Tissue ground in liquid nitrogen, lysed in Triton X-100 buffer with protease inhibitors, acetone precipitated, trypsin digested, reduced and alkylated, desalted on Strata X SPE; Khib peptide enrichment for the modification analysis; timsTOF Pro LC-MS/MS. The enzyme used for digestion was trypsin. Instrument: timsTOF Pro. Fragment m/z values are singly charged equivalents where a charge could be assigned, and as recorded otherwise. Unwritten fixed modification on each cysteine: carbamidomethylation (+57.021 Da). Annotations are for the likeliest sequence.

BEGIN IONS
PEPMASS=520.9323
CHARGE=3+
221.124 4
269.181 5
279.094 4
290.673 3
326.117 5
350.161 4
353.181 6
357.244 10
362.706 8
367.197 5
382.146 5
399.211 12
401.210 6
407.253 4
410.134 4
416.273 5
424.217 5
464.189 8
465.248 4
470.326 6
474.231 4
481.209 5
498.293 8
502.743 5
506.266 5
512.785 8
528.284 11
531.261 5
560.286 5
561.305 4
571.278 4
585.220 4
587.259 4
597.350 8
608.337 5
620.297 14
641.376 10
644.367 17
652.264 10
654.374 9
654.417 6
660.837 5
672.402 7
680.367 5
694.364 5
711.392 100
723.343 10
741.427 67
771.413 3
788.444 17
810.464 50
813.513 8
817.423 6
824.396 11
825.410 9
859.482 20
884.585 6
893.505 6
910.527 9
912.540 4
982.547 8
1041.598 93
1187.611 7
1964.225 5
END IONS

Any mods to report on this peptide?
Yes: deamidation on N4.

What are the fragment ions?
399.211 y(3) +SHR, 597.350 y(5) +VV, 654.374 y(6) +G, 711.392 y(7) +G, 810.464 y(8) +V, 1187.611 y(11) +N(+0.98)YV, 652.264 b(5), 694.364 y(7)-NH3, 528.284 y(10)-NH3^2

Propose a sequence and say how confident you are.
LEMN(+0.98)YVVGGVVSHR (probable)